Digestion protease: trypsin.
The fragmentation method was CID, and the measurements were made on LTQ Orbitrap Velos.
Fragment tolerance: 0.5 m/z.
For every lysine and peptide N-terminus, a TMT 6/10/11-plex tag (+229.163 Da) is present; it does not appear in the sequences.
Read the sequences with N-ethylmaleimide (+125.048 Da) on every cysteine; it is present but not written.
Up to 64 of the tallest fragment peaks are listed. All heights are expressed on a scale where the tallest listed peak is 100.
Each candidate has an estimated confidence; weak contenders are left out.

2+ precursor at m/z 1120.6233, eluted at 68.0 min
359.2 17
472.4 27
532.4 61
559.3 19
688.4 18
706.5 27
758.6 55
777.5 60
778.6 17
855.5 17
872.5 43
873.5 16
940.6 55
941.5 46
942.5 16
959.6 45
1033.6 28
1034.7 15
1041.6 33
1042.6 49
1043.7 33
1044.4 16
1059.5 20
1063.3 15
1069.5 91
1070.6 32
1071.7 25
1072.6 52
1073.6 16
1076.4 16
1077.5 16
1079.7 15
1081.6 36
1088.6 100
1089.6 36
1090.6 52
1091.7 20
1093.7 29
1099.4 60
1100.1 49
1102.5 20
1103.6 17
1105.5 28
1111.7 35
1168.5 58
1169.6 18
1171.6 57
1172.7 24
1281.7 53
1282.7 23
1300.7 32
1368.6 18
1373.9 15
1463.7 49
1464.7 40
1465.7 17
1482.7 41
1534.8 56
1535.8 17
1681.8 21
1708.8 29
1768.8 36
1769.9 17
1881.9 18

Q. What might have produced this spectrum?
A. EISFAYEVLSNPEKR (0.99)

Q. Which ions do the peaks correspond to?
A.
mz,ion
532.4,y2
758.6,y4
872.5,y5
959.6,y6
1072.6,y7
1171.6,y8
1300.7,y9
1463.7,y10
1534.8,y11
1681.8,y12
1768.8,y13
1881.9,y14
359.2,b1
472.4,b2
559.3,b3
706.5,b4
777.5,b5
940.6,b6
1069.5,b7
1168.5,b8
1281.7,b9
1368.6,b10
1482.7,b11
1708.8,b13
1033.6,b14^2
855.5,y5-17
688.4,b4-18
1111.7,precursor-18^2
778.6,b5+i
873.5,y5+i
1070.6,b7+i
1073.6,y7+i
1169.6,b8+i
1172.7,y8+i
1282.7,b9+i
1464.7,y10+i
1535.8,y11+i
1769.9,y13+i

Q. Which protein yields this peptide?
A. DnaJ homolog subfamily A member 2 (Dnaja2, Q9QYJ0), residues 49 to 63.

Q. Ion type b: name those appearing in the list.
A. b1, b2, b3, b4, b5, b6, b7, b8, b9, b10, b11, b13 and b14.

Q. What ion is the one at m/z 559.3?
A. m/z 559.3 represents b3, namely the first 3 residues (EIS), charge 1+.

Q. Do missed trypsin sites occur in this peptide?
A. 1 altogether: after K14.